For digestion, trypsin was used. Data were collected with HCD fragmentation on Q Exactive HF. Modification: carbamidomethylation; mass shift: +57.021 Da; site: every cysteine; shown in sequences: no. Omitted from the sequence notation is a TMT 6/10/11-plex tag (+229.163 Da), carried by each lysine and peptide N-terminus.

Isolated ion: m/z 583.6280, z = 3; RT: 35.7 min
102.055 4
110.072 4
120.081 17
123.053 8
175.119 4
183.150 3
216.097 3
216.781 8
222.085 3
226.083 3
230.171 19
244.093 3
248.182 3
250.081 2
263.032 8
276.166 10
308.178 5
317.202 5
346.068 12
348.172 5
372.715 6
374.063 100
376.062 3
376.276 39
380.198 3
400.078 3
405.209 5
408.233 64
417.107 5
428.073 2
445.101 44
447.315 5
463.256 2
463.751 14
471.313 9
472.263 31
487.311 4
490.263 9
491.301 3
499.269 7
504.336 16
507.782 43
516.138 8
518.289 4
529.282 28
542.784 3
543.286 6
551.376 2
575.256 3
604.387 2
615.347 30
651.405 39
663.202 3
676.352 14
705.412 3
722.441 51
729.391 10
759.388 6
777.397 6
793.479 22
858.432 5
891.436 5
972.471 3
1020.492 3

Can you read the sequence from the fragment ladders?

At charge 3+, a precursor m/z of 583.6280 gives a neutral mass of 1747.862 Da.

With water plus a proton (19.018) as the starting point, the y ladder from the C-terminus reads:
y1 175.119: +156.101 = R
y2 276.166: +101.047 = T
y3 405.209: +129.043 = E
y4 518.289: +113.080 = L/I
y5 615.347: +97.058 = P
y6 729.391: +114.044 = N
y7 858.432: +129.041 = E
y8 972.471: +114.039 = N
Intact peptide (MH+) less the final y ion: 776.40 = a gap that this step does not resolve

For the b series, read from the N-terminus and start from a proton (1.007):
b1 317.202: +316.195 = S with the terminal +229.16
b3 529.282: +212.080 = perhaps D + P (order unknown)
b4 676.352: +147.070 = F
b5 777.397: +101.045 = T
b6 891.436: +114.039 = N
b7 1020.492: +129.056 = E

Sequence with mass gaps: S[gap 212.080]FTNENPLETR. L stands for leucine or isoleucine, which have the same mass.

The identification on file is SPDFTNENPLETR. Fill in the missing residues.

Gap 212.080 -> PD (212.080)
Its calculated mass is 1747.858 Da, and the precursor gives 1747.862.

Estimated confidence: confident
Fragment ions: 102.06 (imm. E); 120.08 (imm. F); 175.12 (y1); 230.17 (intact tag); 276.17 (y2); 308.18 (y5(2+)); 317.20 (b1); 405.21 (y3); 518.29 (y4); 529.28 (b3); 615.35 (y5); 676.35 (b4); 729.39 (y6); 759.39 (b5-H2O); 777.40 (b5); 858.43 (y7); 891.44 (b6); 972.47 (y8); 1020.49 (b7)